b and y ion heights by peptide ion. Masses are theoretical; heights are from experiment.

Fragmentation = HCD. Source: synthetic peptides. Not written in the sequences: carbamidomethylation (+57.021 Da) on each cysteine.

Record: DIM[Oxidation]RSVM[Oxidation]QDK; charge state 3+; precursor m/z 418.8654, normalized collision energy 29
<peaks>
mz 147.113; rel_int 29; ion y1,
mz 229.118; rel_int 12; ion b2,
mz 262.140; rel_int 20; ion y2,
mz 390.198; rel_int 9; ion y3,
mz 440.221; rel_int 23; ion y7^2,
mz 513.739; rel_int 100; ion y8^2,
mz 532.255; rel_int 5; ion b4,
mz 537.234; rel_int 27; ion y4,
mz 570.281; rel_int 4; ion y9^2,
mz 619.287; rel_int 7; ion b5,
mz 636.302; rel_int 4; ion y5,
mz 718.355; rel_int 4; ion b6,
mz 723.334; rel_int 5; ion y6
</peaks>

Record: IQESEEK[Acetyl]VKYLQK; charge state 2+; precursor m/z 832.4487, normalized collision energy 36
<peaks>
mz 147.113; rel_int 25; ion y1,
mz 242.150; rel_int 100; ion b2,
mz 275.171; rel_int 26; ion y2,
mz 371.193; rel_int 23; ion b3,
mz 388.255; rel_int 23; ion y3,
mz 551.319; rel_int 49; ion y4,
mz 647.356; rel_int 11; ion y10^2,
mz 679.414; rel_int 57; ion y5,
mz 711.877; rel_int 5; ion y11^2,
mz 716.310; rel_int 6; ion b6,
mz 775.907; rel_int 4; ion y12^2,
mz 778.482; rel_int 25; ion y6,
mz 886.415; rel_int 4; ion b7,
mz 948.588; rel_int 19; ion y7,
mz 1077.630; rel_int 19; ion y8,
mz 1206.673; rel_int 14; ion y9,
mz 1276.642; rel_int 12; ion b10,
mz 1293.705; rel_int 28; ion y10,
mz 1422.747; rel_int 24; ion y11
</peaks>

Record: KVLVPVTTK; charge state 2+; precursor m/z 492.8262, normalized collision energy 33
<peaks>
mz 147.113; rel_int 8; ion y1,
mz 228.171; rel_int 7; ion b2,
mz 248.160; rel_int 11; ion y2,
mz 341.255; rel_int 3; ion b3,
mz 349.208; rel_int 22; ion y3,
mz 440.323; rel_int 8; ion b4,
mz 448.277; rel_int 2; ion y4,
mz 537.376; rel_int 1; ion b5,
mz 545.329; rel_int 100; ion y5,
mz 636.444; rel_int 2; ion b6,
mz 644.398; rel_int 20; ion y6,
mz 737.492; rel_int 2; ion b7,
mz 757.482; rel_int 55; ion y7,
mz 838.540; rel_int 1; ion b8,
mz 856.550; rel_int 26; ion y8
</peaks>

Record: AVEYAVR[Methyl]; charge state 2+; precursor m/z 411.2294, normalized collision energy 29
<peaks>
mz 171.113; rel_int 32; ion b2,
mz 189.135; rel_int 18; ion y1,
mz 288.203; rel_int 7; ion y2,
mz 300.155; rel_int 3; ion b3,
mz 359.240; rel_int 21; ion y3,
mz 463.219; rel_int 1; ion b4,
mz 522.303; rel_int 43; ion y4,
mz 633.324; rel_int 10; ion b6,
mz 651.346; rel_int 100; ion y5,
mz 750.414; rel_int 2; ion y6
</peaks>